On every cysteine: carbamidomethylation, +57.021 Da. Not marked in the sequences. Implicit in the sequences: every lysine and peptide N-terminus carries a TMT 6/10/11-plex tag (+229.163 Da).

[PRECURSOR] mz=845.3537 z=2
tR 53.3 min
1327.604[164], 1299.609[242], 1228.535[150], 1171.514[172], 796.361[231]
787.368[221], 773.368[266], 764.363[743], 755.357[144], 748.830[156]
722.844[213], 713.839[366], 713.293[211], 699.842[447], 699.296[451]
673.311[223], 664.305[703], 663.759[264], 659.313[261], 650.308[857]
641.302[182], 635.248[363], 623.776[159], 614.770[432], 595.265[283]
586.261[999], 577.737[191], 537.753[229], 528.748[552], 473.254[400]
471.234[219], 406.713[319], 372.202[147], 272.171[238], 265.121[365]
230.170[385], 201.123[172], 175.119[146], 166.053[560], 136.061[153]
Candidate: AGDRNS[Phospho]EDDGVVM[Oxidation] [99%]
PTMs: phosphorylation on S6 and oxidation on M13
Theoretical neutral mass: 1688.6916 Da
Bond coverage: 6 of 12
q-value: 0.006
From protein: Protein AATF (AATF, Q9NY61)
Position in protein: 198-210
Precursor neutral mass: 1688.693 Da
Ions assigned: 586.261 -> b9-H3PO4 2+, 664.305 -> b11-H3PO4 2+, 166.053 -> y1, 528.748 -> b8-H3PO4 2+, 614.770 -> b10-H3PO4 2+, 473.254 -> b3, 230.170 -> cleaved tag, 713.839 -> b12-H3PO4 2+, 265.121 -> y2, 635.248 -> b9 2+, 406.713 -> b6-H3PO4 2+, 663.759 -> b10 2+, 796.361 -> precursor-H3PO4 2+, 471.234 -> b7-H3PO4 2+, 713.293 -> b11 2+, 577.737 -> b8 2+, 1171.514 -> b9-H3PO4, 201.123 -> y2-CH4SO, 1327.604 -> b11-H3PO4, 1228.535 -> b10-H3PO4

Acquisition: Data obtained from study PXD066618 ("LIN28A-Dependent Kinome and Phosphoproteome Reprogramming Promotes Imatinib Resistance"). Sampled organism(s): Homo sapiens. The sample: material: cells; medium: IMDM with GlutaMAX and 10% fetal bovine serum; extract: pSer/pThr phosphopeptides (Ti4+-IMAC). The proteins were cleaved with trypsin. Recorded with HCD fragmentation (instrument: Q Exactive Plus).